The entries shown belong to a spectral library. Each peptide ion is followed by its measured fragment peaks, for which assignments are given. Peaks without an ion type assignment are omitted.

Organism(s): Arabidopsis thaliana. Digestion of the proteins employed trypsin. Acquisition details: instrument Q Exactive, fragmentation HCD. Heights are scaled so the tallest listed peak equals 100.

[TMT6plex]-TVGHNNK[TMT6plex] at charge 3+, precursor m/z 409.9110
110.0711,40 [immonium H]  167.0924,4 [int GH-CO]  195.0879,2 [int GH]  230.1697,50 [cleaved tag]  252.1082,3 [int HN]  303.2210,4 [a1]
312.6863,8 [b4(2+)]  331.2168,18 [b1]  360.7022,1 [b5-H2O(2+)]  362.6988,3 [y4-NH3(2+)]  369.7071,8 [b5(2+)]  376.2748,18 [y1]
391.2122,2 [y5-NH3(2+)]  402.2908,7 [a2]  404.2355,3 [precursor-NH3(3+)]  412.2753,3 [b2-H2O]  426.7286,1 [b6(2+)]  430.2856,18 [b2]
459.3114,4 [a3]  473.2919,5 [y2-NH3]  487.3070,100 [b3]  490.3174,23 [y2]  587.3344,14 [y3-NH3]  596.3719,8 [a4]
604.3610,27 [y3]  624.3674,7 [b4]
How sure: 0.99

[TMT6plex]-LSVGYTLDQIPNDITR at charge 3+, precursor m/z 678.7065
136.0755,13 [immonium Y]  175.1185,6 [y1]  187.1441,5 [int TL-CO]  197.1269,2 [int TL-H2O]  212.1022,2 [int PN]  215.1388,4 [int TL]
229.1176,4 [int LD]  230.1697,4 [cleaved tag]  244.0928,7 [int DQ]  259.1385,2 [y2-NH3]  276.1663,3 [y2]  327.1292,9 [int PND]
330.1656,5 [int TLD]  343.2531,4 [b1]  349.6749,2 [y6-NH3(2+)]  357.1752,3 [int LDQ]  358.1897,7 [y6(2+)]  389.2501,11 [y3]
430.2852,7 [b2]  440.2137,3 [int IPND]  501.3599,3 [a3]  504.2792,4 [y4]  511.3426,2 [b3-H2O]  529.3552,10 [b3]
586.3759,26 [b4]  601.2922,2 [y5-NH3]  618.3204,8 [y5]  698.3468,7 [y6-NH3]  715.3726,100 [y6]  721.4445,7 [a5]
749.4394,31 [b5]  822.4913,4 [a6]  828.4553,12 [y7]  832.4758,17 [b6-H2O]  850.4872,30 [b6]  939.4885,6 [y8-NH3]
945.5547,2 [b7-H2O]  956.5118,7 [y8]  963.5684,5 [b7]  1071.5378,11 [y9]  1078.5977,17 [b8]  1184.6276,2 [y10]
1206.6545,12 [b9]
How sure: 0.99